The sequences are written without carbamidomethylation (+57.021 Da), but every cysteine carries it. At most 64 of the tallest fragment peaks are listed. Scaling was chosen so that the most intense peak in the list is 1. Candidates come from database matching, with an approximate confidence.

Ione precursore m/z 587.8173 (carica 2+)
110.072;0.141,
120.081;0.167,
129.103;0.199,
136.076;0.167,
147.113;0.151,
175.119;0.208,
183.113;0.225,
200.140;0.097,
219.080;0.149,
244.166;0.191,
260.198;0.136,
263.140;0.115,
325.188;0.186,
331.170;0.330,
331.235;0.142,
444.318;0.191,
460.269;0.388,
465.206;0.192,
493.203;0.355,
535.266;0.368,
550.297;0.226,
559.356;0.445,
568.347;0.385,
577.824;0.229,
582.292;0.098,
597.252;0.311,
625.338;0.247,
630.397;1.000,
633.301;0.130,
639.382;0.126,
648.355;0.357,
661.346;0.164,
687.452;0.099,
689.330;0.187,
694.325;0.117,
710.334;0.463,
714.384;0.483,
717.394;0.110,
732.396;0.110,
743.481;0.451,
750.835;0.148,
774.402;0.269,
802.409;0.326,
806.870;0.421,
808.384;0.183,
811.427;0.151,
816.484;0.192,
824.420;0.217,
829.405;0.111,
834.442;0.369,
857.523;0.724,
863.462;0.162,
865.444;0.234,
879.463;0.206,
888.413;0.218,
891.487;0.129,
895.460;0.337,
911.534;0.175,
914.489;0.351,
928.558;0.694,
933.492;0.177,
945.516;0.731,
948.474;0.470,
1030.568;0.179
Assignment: DMANLAVATIR (confident, 99%)
Chemical formula: C49H87N15O16S
Precursor error: +2.1 ppm
Backbone bonds with an ion: 6 of 10
Source protein: Putative transmembrane protein (BN1205_014290, A0A125YJ25)
Location: 1356-1366
Residues the ladder does not order: D1-M2, V7-I10
Explained peaks: 630.397 = y6; 857.523 = y8; 928.558 = y9; 743.481 = y7; 559.356 = y5; 175.119 = y1; 911.534 = y9-NH3; 219.080 = a2

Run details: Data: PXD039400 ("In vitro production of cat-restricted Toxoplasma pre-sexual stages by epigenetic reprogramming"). Organisms in this study: Homo sapiens and Toxoplasma gondii RH. The sample: strain: RH AP2XII-1 mAID / AP2XI-2 mAID; material: infected human foreskin fibroblast cells; genotype: AP2XII-1 and AP2XI-2 conditional double knockdown (auxin-inducible degron); treatment: indole-3-acetic acid (AP2 depletion); time: 48 h; medium: DMEM with 10% fetal bovine serum. The digestion used trypsin. Instrument: Q Exactive HF.